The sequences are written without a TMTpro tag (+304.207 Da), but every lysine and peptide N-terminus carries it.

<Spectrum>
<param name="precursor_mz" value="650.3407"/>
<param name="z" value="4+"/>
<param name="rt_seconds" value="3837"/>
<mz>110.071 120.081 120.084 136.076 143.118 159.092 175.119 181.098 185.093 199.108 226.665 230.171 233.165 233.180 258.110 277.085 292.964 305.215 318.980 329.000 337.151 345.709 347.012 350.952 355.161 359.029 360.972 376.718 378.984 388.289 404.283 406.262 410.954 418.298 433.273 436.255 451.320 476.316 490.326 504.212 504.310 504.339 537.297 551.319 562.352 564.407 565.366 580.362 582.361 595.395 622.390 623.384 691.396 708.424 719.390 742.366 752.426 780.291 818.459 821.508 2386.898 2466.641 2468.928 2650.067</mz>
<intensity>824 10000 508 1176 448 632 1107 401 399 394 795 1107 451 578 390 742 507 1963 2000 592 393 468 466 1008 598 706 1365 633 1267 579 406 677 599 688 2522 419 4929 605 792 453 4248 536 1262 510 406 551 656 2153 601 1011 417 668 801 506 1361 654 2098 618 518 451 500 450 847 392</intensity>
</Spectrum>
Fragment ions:
* 451.32 = y1
* 580.36 = y2
* 708.42 = y3
* 821.51 = y4
* 433.27 = b1
* 504.31 = b2
* 752.43 = b4
* 562.35 = y2-18
* 691.40 = y3-17
* 345.71 = y3-18(2+)
* 476.32 = a2
* 623.38 = a3
* 181.10 = int TP-18
* 185.09 = int PS
* 199.11 = int TP
* 258.11 = int QE
* 120.08 = F immonium
* 305.22 = intact tag
Assignment: QAFTPSSTM[Oxidation]MEVFLQEK
Conf.: tentative
Also possible: QAFTPSSTMM[Oxidation]EVFLQEK, tentative
Localization is not certain.
Protein match: Ubiquitin-associated protein 2-like (UBAP2L, Q14157); Position in protein: 422-438; Organism: Homo sapiens; Precursor neutral mass: 2597.334 Da

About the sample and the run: Organism of origin: Homo sapiens. The sample was digested using trypsin. How were the spectra acquired? On Orbitrap Exploris 480, using HCD.